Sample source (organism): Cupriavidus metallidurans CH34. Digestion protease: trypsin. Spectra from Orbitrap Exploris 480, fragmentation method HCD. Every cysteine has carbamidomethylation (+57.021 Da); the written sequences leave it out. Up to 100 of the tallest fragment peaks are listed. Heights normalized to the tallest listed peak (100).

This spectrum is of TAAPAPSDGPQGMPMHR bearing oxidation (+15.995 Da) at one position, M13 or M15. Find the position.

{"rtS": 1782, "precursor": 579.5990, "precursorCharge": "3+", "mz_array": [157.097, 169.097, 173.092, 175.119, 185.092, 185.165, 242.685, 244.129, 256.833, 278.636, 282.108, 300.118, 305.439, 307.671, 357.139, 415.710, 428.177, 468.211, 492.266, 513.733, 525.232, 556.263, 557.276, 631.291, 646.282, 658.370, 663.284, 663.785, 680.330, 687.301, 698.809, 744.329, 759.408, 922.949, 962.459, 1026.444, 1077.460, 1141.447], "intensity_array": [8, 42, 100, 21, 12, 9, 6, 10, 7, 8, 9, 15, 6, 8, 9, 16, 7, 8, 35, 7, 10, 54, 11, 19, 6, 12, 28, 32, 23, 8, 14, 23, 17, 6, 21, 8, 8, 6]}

The modification is located at M15, i.e. TAAPAPSDGPQGMPM(ox)HR. y4^2 at 278.636 and y4 at 556.263: consistent with M15, not with M13.

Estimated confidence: high, 90%
Close rivals: TAAPAPSDGPQGMPMH(ox)R, very low, 5%
Assignments, taking the likeliest candidate: 173.092 -> b2, 556.263 -> y4, 169.097 -> AP internal, 492.266 -> y4-64, 663.785 -> y12^2 isotope, 663.284 -> y12^2, 680.330 -> y6-64, 744.329 -> y6, 962.459 -> y9-64, 175.119 -> y1, 631.291 -> y12-64^2, 300.118 -> PSD internal, 698.809 -> y13^2, 185.092 -> PS internal, 525.232 -> PAPSDG internal, 244.129 -> b3, 357.139 -> PSDG internal, 282.108 -> PSD-18 internal, 157.097 -> PS-28 internal, 687.301 -> y5, 278.636 -> y4^2, 468.211 -> PAPSD internal, 428.177 -> y7-17^2, 513.733 -> y9^2